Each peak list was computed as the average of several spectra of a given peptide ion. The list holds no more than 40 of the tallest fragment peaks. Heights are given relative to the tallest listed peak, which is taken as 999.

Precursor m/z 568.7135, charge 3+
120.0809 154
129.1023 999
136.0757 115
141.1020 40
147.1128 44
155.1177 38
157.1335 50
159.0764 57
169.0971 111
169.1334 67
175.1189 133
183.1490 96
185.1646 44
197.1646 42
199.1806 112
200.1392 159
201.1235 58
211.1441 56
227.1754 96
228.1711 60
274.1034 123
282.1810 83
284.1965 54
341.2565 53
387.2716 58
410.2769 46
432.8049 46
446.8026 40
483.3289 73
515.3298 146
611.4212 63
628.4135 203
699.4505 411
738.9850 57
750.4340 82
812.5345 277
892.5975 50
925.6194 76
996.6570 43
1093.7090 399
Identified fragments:
y1	175.1189
y3	387.2716
y4	515.3298
y5	628.4135
y6	699.4505
y7	812.5345
y8	925.6194
y9	996.6570
y10	1093.7090
y14^2	738.9850
b2	228.1711
b3	341.2565
b5	483.3289
b6	611.4212
b9	892.5975
b9^2	446.8026
b2-NH3	211.1441
internal PA-CO	141.1020
internal PA	169.0971
internal II-CO	199.1806
internal AK	200.1392
internal II	227.1754
internal PAI	282.1810
internal VLA	284.1965
internal KPAI	410.2769
Peptide call: KVLAAKPAIIALQIVR (prob. 99%)
PTMs: none
Theoretical neutral mass: 1703.1185 Da
Intensity explained: 59%
From protein: Periplasmic pH-dependent serine endoprotease DegQ (degQ, P39099)
Residues: 430-445
Protein's organism: Escherichia coli
Order taken from the database: K1-V2, I14-V15

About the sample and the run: The material is from Escherichia coli. Fragmentation technique: HCD.